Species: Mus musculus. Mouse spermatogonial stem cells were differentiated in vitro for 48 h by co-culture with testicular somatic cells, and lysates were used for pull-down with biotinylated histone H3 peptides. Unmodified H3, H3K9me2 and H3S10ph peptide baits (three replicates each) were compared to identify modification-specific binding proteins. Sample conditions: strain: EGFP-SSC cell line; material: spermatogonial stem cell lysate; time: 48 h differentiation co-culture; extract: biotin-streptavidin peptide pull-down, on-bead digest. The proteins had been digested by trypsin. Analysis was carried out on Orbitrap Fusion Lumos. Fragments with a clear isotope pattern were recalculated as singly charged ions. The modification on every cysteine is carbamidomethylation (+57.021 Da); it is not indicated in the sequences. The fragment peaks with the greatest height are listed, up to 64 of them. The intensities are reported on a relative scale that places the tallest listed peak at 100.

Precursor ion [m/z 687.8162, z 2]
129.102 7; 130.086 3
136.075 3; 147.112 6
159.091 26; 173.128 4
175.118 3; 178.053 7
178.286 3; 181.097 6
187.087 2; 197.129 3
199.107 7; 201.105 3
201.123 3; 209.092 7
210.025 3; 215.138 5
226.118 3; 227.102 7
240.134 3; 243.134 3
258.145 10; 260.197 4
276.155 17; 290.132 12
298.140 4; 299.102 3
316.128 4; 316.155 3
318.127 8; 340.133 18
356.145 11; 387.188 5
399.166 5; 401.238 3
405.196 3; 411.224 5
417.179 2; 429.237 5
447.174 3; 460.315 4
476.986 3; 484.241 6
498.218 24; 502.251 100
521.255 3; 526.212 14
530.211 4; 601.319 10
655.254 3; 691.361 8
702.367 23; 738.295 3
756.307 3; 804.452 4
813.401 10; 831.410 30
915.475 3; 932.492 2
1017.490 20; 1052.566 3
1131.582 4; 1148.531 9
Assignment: EPMWETVPEEK
Posterior probability: 99%
Modified residues: none; Elemental formula: C61H91N13O21S; Explained intensity: 74%; Protein's organism: Mus musculus; Measured neutral mass: 1373.618 Da; Residues the ladder does not order: E1-P2
Peak labels:
- 129.102: y1-H2O
- 130.086: y1-NH3
- 147.112: y1
- 159.091: Imm-W
- 173.128: int TV-CO
- 197.129: int VP
- 199.107: a2
- 201.123: int TV
- 209.092: b2-H2O
- 227.102: b2
- 258.145: y2-H2O
- 276.155: y2
- 290.132: int MW-CO
- 316.128: int WE
- 318.127: int MW
- 340.133: b3-H2O
- 356.145: int PEE
- 387.188: y3-H2O
- 399.166: int WET-H2O
- 405.196: y3
- 417.179: int WET
- 484.241: y4-H2O
- 502.251: y4
- 526.212: b4-H2O
- 601.319: y5
- 655.254: b5-H2O
- 702.367: y6
- 756.307: b6-H2O
- 813.401: y7-H2O
- 831.410: y7
- 1017.490: y8
- 1148.531: y9